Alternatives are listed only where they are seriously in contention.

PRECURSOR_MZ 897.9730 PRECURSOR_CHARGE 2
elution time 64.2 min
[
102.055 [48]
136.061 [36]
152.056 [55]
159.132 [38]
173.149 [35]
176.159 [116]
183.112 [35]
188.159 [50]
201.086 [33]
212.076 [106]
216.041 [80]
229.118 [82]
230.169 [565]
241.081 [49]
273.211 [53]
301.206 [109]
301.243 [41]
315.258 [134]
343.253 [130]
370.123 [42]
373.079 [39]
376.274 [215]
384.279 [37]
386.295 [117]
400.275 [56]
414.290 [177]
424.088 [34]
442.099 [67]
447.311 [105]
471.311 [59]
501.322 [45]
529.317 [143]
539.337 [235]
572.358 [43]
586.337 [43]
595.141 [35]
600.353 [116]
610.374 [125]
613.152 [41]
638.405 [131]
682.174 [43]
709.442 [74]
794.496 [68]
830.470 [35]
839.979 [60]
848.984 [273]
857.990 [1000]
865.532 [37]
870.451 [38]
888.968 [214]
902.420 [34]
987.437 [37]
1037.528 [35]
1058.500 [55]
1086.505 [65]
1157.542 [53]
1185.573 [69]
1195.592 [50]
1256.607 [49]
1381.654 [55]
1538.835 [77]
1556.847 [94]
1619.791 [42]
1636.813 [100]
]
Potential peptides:
  [TMT6plex]-IGEGTY[Phospho]GVVYK[TMT6plex]A | highly likely
Elemental formula: C74[13C]8H130N15[15N]2O25P
Calculated mass: 1793.9370 Da
Matched intensity: 35%
Observed mass: 1793.931 Da
Stretches of unproven order: T5-Y6, K11-A12
Peaks accounted for:
  102.055 immonium E
  216.041 immonium Y(ph)
  230.169 cleaved tag
  315.258 a1
  343.253 b1
  400.275 b2
  447.311 y2
  501.322 a3
  529.317 b3
  586.337 b4
  610.374 y3
  709.442 y4
  848.984 precursor-H3PO4++
  865.532 y6
  888.968 precursor-H2O++
  987.437 b7
  1086.505 b8
  1185.573 b9

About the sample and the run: The sample comes from Homo sapiens. The study characterises how the WEE1 inhibitor AZD1775 changes tyrosine and motif-specific serine/threonine phosphorylation in glioblastoma patient-derived xenograft lines. Tumour tissue samples were TMT-labelled and multiplexed, then phosphopeptides were enriched and measured by LC-MS/MS, so each run holds several treatment conditions. Sample details: strain: patient-derived xenograft line GBM12; material: glioblastoma xenograft tumour tissue; health: glioblastoma; method: TMT5plex labelling. Protease: trypsin. Fragmentation method: HCD.